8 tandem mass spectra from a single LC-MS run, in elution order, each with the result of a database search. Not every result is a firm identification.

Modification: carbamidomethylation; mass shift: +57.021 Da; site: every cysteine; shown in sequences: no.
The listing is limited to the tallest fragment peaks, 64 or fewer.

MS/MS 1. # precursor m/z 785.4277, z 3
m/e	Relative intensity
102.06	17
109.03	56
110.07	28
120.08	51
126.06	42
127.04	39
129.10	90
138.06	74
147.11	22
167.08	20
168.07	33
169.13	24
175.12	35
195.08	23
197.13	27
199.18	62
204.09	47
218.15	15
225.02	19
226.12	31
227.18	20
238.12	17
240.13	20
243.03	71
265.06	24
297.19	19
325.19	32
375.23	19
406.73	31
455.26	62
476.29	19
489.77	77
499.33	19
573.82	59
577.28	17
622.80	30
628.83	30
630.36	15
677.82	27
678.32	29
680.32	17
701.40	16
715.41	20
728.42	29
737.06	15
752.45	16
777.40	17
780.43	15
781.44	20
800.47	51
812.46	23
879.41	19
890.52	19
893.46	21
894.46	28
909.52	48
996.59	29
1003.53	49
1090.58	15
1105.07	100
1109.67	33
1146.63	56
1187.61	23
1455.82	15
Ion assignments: y1 +R = 175.12; y3 +SL = 375.23; y6 +PKD = 715.41; y7 +P = 812.46; y7^2 = 406.73; y8 +P = 909.52; y8^2 = 455.26; y11^2 +PAS[+79.9663] = 622.80; y14^2 +PVL = 777.40; b4 = 476.29; b6 +PG = 630.36; b7 +A = 701.40; b8 +V = 800.47; b10 +PV = 996.59; b11 +L = 1109.67; y9-98^2 = 489.77; y11-98 = 1146.63; y11-98^2 = 573.82; y14-98 = 1455.82; y14-98^2 = 728.42; int. PGA = 226.12; int. PGAV = 325.19; immonium F = 120.08
Candidate: KTVFPGAVPVLPAS[+79.9663]PPPKDSLR selected as M+1 - secure, 99%

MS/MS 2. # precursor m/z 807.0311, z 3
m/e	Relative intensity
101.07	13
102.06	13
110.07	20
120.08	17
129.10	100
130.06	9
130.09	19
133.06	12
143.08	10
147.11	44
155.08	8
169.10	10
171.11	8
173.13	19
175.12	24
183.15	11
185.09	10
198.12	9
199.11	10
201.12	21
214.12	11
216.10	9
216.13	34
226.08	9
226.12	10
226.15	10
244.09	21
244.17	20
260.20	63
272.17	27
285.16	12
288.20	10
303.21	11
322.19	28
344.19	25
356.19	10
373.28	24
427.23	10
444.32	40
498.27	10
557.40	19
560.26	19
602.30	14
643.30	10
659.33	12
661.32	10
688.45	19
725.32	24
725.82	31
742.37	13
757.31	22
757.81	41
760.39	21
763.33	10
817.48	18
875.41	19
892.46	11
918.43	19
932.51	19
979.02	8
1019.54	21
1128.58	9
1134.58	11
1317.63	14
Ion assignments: y1 +K = 147.11; y2 +L = 260.20; y3 +I = 373.28; y4 +A = 444.32; y5 +L = 557.40; y6 +M = 688.45; y7 +E = 817.48; y8 +D = 932.51; y9 +S = 1019.54; y10 +D = 1134.58; b2 +SK = 216.13; b3 +Q = 344.19; b5 +SE = 560.26; b6 +T = 661.32; b7 +V = 760.39; b8 +D = 875.41; y1-18 = 129.10; y1-17 = 130.09; y11-98^2 = 602.30; y12-98 = 1317.63; y12-98^2 = 659.33; y13-18^2 = 763.33; b2-18 = 198.12; b2-17 = 199.11; b6-18 = 643.30; b7-18 = 742.37; int. TV-28 = 173.13; int. TV = 201.12; int. QS = 216.10; int. DQ = 244.09; immonium Q = 101.07; immonium E = 102.06
Candidate: SKQSETVDQNS[+79.9663]DSDEMLAILK selected as M+1 - secure, 98%

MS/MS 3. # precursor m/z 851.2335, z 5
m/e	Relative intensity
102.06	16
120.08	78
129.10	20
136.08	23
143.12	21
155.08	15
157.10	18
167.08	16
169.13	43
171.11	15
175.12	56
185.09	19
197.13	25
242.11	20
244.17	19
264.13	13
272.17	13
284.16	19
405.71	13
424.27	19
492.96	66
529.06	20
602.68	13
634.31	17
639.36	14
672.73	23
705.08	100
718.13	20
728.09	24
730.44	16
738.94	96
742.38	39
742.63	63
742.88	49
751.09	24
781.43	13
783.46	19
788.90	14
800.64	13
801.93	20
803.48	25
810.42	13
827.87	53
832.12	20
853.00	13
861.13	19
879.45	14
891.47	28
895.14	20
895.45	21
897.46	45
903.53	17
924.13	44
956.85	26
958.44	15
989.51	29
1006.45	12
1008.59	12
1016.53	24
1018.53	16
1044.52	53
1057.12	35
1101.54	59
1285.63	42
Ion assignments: y1 +R = 175.12; y6 = 730.44; y13^2 = 738.94; y13^3 = 492.96; y14^2 +E = 803.48; y15^2 +V = 853.00; y16^2 +T = 903.53; y16^3 = 602.68; y18^2 +PL = 1008.59; y18^3 = 672.73; y19^2 +P = 1057.12; y19^3 = 705.08; y25^3 = 924.13; y27^3 +PV = 989.51; b4 = 424.27; b6 +SQ = 639.36; b8 +NG = 810.42; b8^2 = 405.71; b9 +S = 897.46; b10 +F = 1044.52; b11 +G = 1101.54; b13 +PS = 1285.63; b9-18 = 879.45; b13-18^2 = 634.31; a10 = 1016.53; int. GP = 155.08; int. PS-28 = 157.10; int. PS-18 = 167.08; int. PV-28 = 169.13; int. PS = 185.09; int. PV = 197.13; int. GPS = 242.11; int. SPV = 284.16; immonium E = 102.06; immonium F = 120.08
Candidate: RGPLSQNGSFGPSPVSGGECS[+79.9663]PPLTVEPPVRPLSATLNRR selected as M+1 - uncertain, 60% or RGPLSQNGSFGPSPVS[+79.9663]GGECSPPLTVEPPVRPLSATLNRR selected as M+1 - outside chance, 15% or RGPLSQNGSFGPS[+79.9663]PVSGGECSPPLTVEPPVRPLSATLNRR selected as M+1 - outside chance, 10%

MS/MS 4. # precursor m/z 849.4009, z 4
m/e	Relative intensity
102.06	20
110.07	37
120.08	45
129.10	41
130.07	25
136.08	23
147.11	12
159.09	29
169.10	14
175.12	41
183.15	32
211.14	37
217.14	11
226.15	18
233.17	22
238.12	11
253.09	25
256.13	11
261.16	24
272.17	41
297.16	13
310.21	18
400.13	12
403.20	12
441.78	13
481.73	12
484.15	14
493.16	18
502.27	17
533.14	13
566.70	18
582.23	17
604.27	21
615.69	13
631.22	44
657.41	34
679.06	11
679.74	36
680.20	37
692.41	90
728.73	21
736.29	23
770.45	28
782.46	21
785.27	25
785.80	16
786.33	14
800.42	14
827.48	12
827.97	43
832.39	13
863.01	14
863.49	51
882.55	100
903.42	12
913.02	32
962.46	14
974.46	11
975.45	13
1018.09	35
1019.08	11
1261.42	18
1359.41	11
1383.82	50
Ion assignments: y1 +R = 175.12; y6 = 657.41; y8 +PK = 882.55; y8^2 = 441.78; y13 = 1383.82; y13^2 = 692.41; y15^2 +GV = 770.45; y16^2 +N[+0.9840] = 827.97; y17^2 +A = 863.49; y18^2 +V = 913.02; y20^2 +PL = 1018.09; y20^3 = 679.06; b2 +HD = 253.09; b11^2 = 615.69; b12 +E = 1359.41; b12^2 = 680.20; b13^2 +P = 728.73; b14^2 +L = 785.27; b10-98^2 = 493.16; b10-18^2 = 533.14; b11-98^2 = 566.70; b12-98 = 1261.42; b12-98^2 = 631.22; b13-98^2 = 679.74; b14-98^2 = 736.29; int. PA = 169.10; int. PL-28 = 183.15; int. PL = 211.14; int. PK = 226.15; int. PAS-18 = 238.12; int. PAS = 256.13; int. PLV = 310.21; int. PASF = 403.20; int. PASFV = 502.27; immonium E = 102.06; immonium H = 110.07; immonium F = 120.08
Candidate: HDS[+79.9663]S[+79.9663]GSGHSAFEPLVAN[+0.9840]GVPASFVPKPGSLKR selected as M+1 - probable, 90%

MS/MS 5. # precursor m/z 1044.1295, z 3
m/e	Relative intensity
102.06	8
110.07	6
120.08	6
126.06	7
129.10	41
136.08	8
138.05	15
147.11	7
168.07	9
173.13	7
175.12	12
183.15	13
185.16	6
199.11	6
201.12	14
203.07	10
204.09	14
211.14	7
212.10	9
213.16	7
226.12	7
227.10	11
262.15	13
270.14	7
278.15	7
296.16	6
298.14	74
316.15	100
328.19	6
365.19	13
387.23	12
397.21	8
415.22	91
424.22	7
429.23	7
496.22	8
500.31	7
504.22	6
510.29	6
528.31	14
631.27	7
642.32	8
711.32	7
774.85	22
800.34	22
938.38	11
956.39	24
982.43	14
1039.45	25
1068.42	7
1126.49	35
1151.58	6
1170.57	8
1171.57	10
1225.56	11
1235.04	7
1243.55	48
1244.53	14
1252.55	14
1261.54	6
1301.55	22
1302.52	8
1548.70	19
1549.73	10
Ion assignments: y1 +K = 147.11; y2 +M = 278.15; y3 +S = 365.19; y4 +M = 496.22; y6 +SQ = 711.32; y9 +PSS = 982.43; y10 +G = 1039.45; y11 +S = 1126.49; y12 +V = 1225.56; y15 +PPE = 1548.70; y15^2 = 774.85; y25^2 = 1301.55; b2 +DS = 203.07; b3 +L = 316.15; b4 +V = 415.22; b5 +L = 528.31; y1-18 = 129.10; y25-98^2 = 1252.55; b3-18 = 298.14; b4-18 = 397.21; b5-18 = 510.29; a4 = 387.23; a5 = 500.31; int. SL-28 = 173.13; int. LP-28 = 183.15; int. LV-28 = 185.16; int. PT = 199.11; int. SL = 201.12; int. LP = 211.14; int. LV = 213.16; int. PE = 227.10; int. PPT = 296.16; int. PPTQ = 424.22; immonium E = 102.06
Candidate: DSLVLPPTQSSSDSS[+79.9663]PPEVSGPSSSQMSMK selected as M+1 - outside chance, 30% or DSLVLPPTQS[+79.9663]SSDSSPPEVSGPSSSQMSMK selected as M+1 - outside chance, 20% or DSLVLPPTQSS[+79.9663]SDSSPPEVSGPSSSQMSMK selected as M+1 - outside chance, 15% or DSLVLPPTQSSS[+79.9663]DSSPPEVSGPSSSQMSMK selected as M+1 - outside chance, 10% or none of these - outside chance, 25%

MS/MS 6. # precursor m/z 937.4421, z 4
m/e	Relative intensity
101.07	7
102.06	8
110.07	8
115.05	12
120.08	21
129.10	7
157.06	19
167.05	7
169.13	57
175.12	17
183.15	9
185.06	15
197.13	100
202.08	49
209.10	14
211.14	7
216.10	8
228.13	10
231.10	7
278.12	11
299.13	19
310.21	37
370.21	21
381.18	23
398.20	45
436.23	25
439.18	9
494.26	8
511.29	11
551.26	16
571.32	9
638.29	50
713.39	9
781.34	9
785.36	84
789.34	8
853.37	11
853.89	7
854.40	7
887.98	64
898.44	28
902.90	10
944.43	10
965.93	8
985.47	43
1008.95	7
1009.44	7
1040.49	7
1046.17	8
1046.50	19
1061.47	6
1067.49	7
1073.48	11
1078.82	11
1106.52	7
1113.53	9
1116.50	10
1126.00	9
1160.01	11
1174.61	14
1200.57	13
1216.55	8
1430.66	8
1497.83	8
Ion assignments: y1 +R = 175.12; y3 +NF = 436.23; y4 +D = 551.26; y5 +S = 638.29; y6 +F = 785.36; y7 +L = 898.44; y8 +S = 985.47; y9 +Q = 1113.53; y10 +S = 1200.57; y12 +TE = 1430.66; y29^3 = 1078.82; b2 +SN = 202.08; b3 +P = 299.13; b4 +V = 398.20; b5 +I = 511.29; b2-17 = 185.06; b4-17 = 381.18; b5-17 = 494.26; a4 = 370.21; int. PV-28 = 169.13; int. IP-28 = 183.15; int. PV = 197.13; int. IP = 211.14; int. SQ = 216.10; int. GAV = 228.13; int. TE = 231.10; int. PVI = 310.21; immonium Q = 101.07; immonium E = 102.06; immonium H = 110.07; immonium F = 120.08
Candidate: SNPVIPISSSNHSARS[+79.9663]PFEGAVTESQSLFSDNFR selected as M+2 - outside chance, 35% or SNPVIPIS[+79.9663]SSNHSARSPFEGAVTESQSLFSDNFR selected as M+2 - outside chance, 15% or SNPVIPISS[+79.9663]SNHSARSPFEGAVTESQSLFSDNFR selected as M+2 - outside chance, 15% or SNPVIPISSS[+79.9663]NHSARSPFEGAVTESQSLFSDNFR selected as M+2 - outside chance, 10% or none of these - outside chance, 25%

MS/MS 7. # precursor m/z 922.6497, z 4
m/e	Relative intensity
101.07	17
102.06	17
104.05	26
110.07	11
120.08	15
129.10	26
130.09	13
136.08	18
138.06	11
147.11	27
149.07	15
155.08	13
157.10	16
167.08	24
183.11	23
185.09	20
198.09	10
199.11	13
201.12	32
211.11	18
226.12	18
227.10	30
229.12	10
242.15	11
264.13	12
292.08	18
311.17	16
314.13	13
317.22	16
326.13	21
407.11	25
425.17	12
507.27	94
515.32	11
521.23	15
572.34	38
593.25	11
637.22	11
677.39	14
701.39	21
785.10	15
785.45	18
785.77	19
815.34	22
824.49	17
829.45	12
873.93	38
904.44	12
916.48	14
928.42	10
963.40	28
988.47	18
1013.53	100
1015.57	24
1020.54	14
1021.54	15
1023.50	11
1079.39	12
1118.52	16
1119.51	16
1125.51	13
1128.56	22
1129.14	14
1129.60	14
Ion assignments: y1 +K = 147.11; y3 +GL = 317.22; y5 +PT = 515.32; y6 +G = 572.34; y7 +E = 701.39; y8 +Q = 829.45; y9 +S = 916.48; y10 +P = 1013.53; y10^2 = 507.27; y11 +D = 1128.56; b2 +EV = 229.12; b8 = 815.34; b9 +L = 928.42; y1-18 = 129.10; y1-17 = 130.09; b2-18 = 211.11; b3-18 = 326.13; b11-98 = 1125.51; a1 = 102.06; a2 = 201.12; int. GP = 155.08; int. PS-28 = 157.10; int. PS-18 = 167.08; int. PS = 185.09; int. PT = 199.11; int. PE = 227.10; int. LQ = 242.15; immonium Q = 101.07; immonium M = 104.05
Candidate: EVDPSTGELQS[+79.9663]LQMPES[+79.9663]EGPSSLDPSQEGPTGLK selected as M+1 - outside chance, 20% or EVDPSTGELQSLQMPES[+79.9663]EGPS[+79.9663]SLDPSQEGPTGLK selected as M+1 - outside chance, 15% or EVDPSTGELQS[+79.9663]LQMPESEGPS[+79.9663]SLDPSQEGPTGLK selected as M+1 - outside chance, 15% or EVDPSTGELQSLQMPES[+79.9663]EGPSS[+79.9663]LDPSQEGPTGLK selected as M+1 - outside chance, 15% or none of these - outside chance, 35%

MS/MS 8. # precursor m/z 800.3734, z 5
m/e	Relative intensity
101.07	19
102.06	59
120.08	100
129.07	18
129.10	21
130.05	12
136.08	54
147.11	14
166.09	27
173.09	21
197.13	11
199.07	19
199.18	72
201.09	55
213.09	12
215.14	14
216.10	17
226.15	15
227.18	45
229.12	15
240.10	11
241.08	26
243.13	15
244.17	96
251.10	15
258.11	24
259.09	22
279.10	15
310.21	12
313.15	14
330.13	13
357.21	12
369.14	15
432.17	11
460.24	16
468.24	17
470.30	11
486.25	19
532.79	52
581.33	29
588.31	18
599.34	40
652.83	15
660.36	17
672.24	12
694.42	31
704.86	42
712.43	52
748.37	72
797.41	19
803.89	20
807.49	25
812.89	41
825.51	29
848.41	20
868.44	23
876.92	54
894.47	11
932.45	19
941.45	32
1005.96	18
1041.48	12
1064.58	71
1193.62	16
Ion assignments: y1 +K = 147.11; y2 +P = 244.17; y4 +SE = 460.24; y6 +TV = 660.36; y7 +H = 797.41; y8 +A = 868.44; y10 +PV = 1064.58; y10^2 = 532.79; y11 +E = 1193.62; y13^2 +SQ = 704.86; y14^2 +S = 748.37; y15^2 +E = 812.89; y16^2 +A = 848.41; y17^2 +G = 876.92; y18^2 +E = 941.45; y19^2 +E = 1005.96; y20^2 +A = 1041.48; b2 +LL = 227.18; b5 +TAA = 470.30; b6 +E = 599.34; b7 +L = 712.43; b8 +L = 825.51; y1-18 = 129.10; y2-18 = 226.15; y11-18^2 = 588.31; y12-17^2 = 652.83; y15-18^2 = 803.89; b3-18 = 310.21; b6-18 = 581.33; b7-18 = 694.42; b8-18 = 807.49; a2 = 199.18; int. GA = 129.07; int. TA = 173.09; int. PV = 197.13; int. AE = 201.09; int. LT = 215.14; int. SQ = 216.10; int. LD = 229.12; int. QE-18 = 240.10; int. EE-18 = 241.08; int. EL = 243.13; int. DY-28 = 251.10; int. QE = 258.11; int. EE = 259.09; int. DY = 279.10; int. EEA = 330.13; int. LTAA = 357.21; int. ESSQ = 432.17; immonium Q = 101.07; immonium E = 102.06; immonium Y = 136.08
Candidate: LLTAAELLLDYDTGS[+79.9663]EEAEEGAESSQEPVAHTVSEPK selected as M+2 - uncertain, 60% or LLTAAELLLDYDT[+79.9663]GSEEAEEGAESSQEPVAHTVSEPK selected as M+2 - outside chance, 30% or LLTAAELLLDY[+79.9663]DTGSEEAEEGAESSQEPVAHTVSEPK selected as M+2 - outside chance, 10%

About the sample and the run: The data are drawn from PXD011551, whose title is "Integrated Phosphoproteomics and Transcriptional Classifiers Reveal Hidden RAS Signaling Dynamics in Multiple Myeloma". Source organism: Homo sapiens. Phosphoproteomics of human multiple myeloma cell lines to study RAS-related signaling. Here two lines, MM.1S and AMO-1, are profiled in three biological replicates each, label-free. Experimental condition: health: multiple myeloma; strain: MM.1S; extract: phosphopeptide enrichment (Fe3+-IMAC). The protease used was trypsin. Instrument: Q Exactive Plus; fragmentation: HCD.